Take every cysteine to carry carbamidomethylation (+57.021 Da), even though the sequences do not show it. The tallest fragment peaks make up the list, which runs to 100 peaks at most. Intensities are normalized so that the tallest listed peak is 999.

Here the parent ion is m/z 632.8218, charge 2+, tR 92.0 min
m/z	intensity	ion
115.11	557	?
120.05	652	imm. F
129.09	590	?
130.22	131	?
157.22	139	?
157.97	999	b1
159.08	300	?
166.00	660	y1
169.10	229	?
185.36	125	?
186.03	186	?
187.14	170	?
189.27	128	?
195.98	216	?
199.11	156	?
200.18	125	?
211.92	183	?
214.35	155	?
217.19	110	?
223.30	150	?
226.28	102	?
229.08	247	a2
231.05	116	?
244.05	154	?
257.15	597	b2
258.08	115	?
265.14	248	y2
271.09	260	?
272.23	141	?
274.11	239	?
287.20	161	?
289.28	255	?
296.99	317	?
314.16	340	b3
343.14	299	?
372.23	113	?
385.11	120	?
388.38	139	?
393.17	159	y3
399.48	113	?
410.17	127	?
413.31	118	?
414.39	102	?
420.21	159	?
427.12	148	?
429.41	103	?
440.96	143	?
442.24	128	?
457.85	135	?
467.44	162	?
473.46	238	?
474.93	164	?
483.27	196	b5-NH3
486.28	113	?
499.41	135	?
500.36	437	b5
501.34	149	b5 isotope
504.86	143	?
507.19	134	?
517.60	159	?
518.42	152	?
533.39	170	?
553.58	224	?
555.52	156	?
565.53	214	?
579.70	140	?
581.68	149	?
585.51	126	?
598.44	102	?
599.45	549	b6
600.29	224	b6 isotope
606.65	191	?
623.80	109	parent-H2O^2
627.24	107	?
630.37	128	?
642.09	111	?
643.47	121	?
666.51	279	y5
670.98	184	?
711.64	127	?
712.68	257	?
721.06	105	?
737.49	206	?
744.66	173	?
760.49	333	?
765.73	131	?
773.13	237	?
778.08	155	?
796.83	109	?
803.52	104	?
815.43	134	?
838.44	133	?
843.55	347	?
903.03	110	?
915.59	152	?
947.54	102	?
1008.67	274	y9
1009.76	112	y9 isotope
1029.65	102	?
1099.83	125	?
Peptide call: (carb)-NVGGEVLCKVF, good, 90%
Modifications: carbamylation on the N-terminus | Elemental formula: C55H89N15O17S | Monoisotopic mass: 1263.6282 Da | Error: +0.7 ppm | Matched intensity: 31% | Bond coverage: 8 of 10 | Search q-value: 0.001

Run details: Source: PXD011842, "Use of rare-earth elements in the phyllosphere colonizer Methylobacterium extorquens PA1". Taxonomy: Methylorubrum extorquens PA1. Sample details: strain: PA1; material: bacterial cells. Protease used: trypsin. The peptide ions were fragmented by HCD; the mass spectrometer was Orbitrap Fusion. Fragment m/z values are accurate only to about 0.5.